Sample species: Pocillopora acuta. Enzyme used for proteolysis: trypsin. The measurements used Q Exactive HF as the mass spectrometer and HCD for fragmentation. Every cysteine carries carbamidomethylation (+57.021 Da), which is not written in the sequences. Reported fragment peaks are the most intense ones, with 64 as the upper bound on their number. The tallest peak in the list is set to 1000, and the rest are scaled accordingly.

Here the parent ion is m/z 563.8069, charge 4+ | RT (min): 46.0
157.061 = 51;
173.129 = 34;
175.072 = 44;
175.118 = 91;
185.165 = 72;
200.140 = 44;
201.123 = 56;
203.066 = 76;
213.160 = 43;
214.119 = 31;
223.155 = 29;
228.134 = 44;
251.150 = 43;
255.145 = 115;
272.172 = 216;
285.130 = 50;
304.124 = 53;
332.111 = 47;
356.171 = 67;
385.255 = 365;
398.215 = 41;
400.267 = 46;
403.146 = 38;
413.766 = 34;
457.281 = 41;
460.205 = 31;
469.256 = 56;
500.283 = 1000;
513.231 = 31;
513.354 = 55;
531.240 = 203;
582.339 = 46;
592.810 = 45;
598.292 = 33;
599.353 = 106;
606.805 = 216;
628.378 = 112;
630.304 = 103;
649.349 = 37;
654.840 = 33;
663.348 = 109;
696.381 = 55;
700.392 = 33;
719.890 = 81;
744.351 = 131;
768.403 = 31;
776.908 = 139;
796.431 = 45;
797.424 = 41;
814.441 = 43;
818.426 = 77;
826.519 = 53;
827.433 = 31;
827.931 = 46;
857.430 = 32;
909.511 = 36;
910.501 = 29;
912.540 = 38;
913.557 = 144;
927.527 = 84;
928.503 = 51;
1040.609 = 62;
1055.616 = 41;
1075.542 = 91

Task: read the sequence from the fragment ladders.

From precursor m/z 563.8069 and charge 4+, the neutral mass comes to 2251.198 Da.

y series read C-terminus first; origin at water plus a proton (19.018):
y1 175.118: +156.100 = R
y2 272.172: +97.054 = P
y3 385.255: +113.083 = L/I
y4 500.283: +115.028 = D
y5 599.353: +99.070 = V
y6 700.392: +101.039 = T
y7 814.441: +114.049 = N
y8 927.527: +113.086 = L/I
y9 1040.609: +113.082 = L/I
What is left from the last y ion to MH+: 1211.60 = an open gap

Stepping through the b ions from the N-terminus, beginning from a proton (1.007):
b? 460.205: +459.198 = an open gap
b? 531.240: +71.035 = A
b? 630.304: +99.064 = V
b? 744.351: +114.047 = N
b? 857.430: +113.079 = L/I
b? 1075.542: +218.112 = possibly A + F

The complement of y 1040.609 lies 137.06 from b 1075.542: H

These singly charged ions give only part of the sequence: [459.198]AVNL[218.112]HLLNTVDLPR. Read L as L or I.

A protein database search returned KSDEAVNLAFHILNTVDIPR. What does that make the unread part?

459.198 Da is KSDE, whose residues add up to 459.197.
218.112 Da is AF, whose residues add up to 218.106.
The whole peptide comes to 2251.196 Da, against 2251.198 measured.

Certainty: 99%
Matched peaks: 173.129 -> internal-TV-CO | 175.072 -> internal-SD-CO | 175.118 -> y1 | 200.140 -> internal-NL-CO | 201.123 -> internal-TV | 203.066 -> internal-SD | 214.119 -> internal-VN | 223.155 -> internal-HI-CO | 228.134 -> internal-NL | 251.150 -> internal-HI | 255.145 -> y2-NH3 | 272.172 -> y2 | 332.111 -> internal-SDE | 356.171 -> internal-AFH | 385.255 -> y3 | 398.215 -> internal-FHI | 403.146 -> internal-SDEA | 460.205 -> b4 | 469.256 -> internal-LAFH | 500.283 -> y4 | 513.231 -> b5-H2O | 531.240 -> b5 | 598.292 -> b11-NH3++ | 599.353 -> y5 | 606.805 -> b11++ | 630.304 -> b6 | 663.348 -> b12++ | 700.392 -> y6 | 719.890 -> b13++ | 744.351 -> b7 | 768.403 -> b14-NH3++ | 776.908 -> b14++ | 796.431 -> y7-H2O | 814.441 -> y7 | 818.426 -> b15-H2O++ | 827.433 -> b15++ | 827.931 -> b15++ M+1 | 857.430 -> b8 | 909.511 -> y8-H2O | 910.501 -> y8-NH3 | 927.527 -> y8 | 1040.609 -> y9 | 1075.542 -> b10